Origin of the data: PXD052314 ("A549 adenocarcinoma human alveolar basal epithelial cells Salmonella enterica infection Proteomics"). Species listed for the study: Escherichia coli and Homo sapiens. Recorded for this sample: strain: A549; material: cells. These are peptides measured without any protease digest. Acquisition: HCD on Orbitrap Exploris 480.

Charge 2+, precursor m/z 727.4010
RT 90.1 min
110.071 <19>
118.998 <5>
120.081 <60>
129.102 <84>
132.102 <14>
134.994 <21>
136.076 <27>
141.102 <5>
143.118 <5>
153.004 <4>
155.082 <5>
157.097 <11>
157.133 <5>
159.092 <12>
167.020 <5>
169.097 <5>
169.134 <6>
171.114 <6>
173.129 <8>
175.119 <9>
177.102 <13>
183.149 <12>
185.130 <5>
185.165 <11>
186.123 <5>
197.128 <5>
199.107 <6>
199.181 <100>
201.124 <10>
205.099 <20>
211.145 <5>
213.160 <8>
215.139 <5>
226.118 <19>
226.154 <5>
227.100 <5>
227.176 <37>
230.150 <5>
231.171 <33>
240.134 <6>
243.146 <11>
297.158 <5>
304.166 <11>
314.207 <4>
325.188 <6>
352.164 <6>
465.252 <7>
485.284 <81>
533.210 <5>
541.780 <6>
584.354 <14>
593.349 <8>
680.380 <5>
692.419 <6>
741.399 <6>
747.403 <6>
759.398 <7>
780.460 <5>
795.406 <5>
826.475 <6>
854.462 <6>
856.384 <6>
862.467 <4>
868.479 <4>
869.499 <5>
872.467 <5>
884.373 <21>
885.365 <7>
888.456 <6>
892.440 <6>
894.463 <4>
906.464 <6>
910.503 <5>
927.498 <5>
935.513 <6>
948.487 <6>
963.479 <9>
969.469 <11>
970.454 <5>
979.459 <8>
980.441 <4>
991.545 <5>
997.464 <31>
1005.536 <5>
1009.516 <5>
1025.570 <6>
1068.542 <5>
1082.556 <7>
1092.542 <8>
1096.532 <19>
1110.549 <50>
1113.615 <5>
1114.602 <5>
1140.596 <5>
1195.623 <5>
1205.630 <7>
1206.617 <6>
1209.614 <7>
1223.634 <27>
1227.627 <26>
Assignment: LLSDDSKFGFIVI
Est. probability: 99%
PTMs: none | Chemical formula: C69H108N14O20 | Monoisotopic mass: 1452.7864 Da | Precursor mass error: +0.7 ppm | Explained intensity: 36% | Observed mass: 1452.787 Da
Peaks accounted for: imm F at 120.081, y1 at 132.102, a2 at 199.181, y2-H2O at 213.160, b2 at 227.176, y2 at 231.171, b3 at 314.207, int(FGF) at 352.164, int(FGFI) at 465.252, b8-H2O at 888.456, b8 at 906.464, b9 at 963.479, y9 at 1025.570, a10 at 1082.556, b10-H2O at 1092.542, b10 at 1110.549, y10 at 1140.596, b11-H2O at 1205.630, b11-NH3 at 1206.617, y11-H2O at 1209.614, b11 at 1223.634, y11 at 1227.627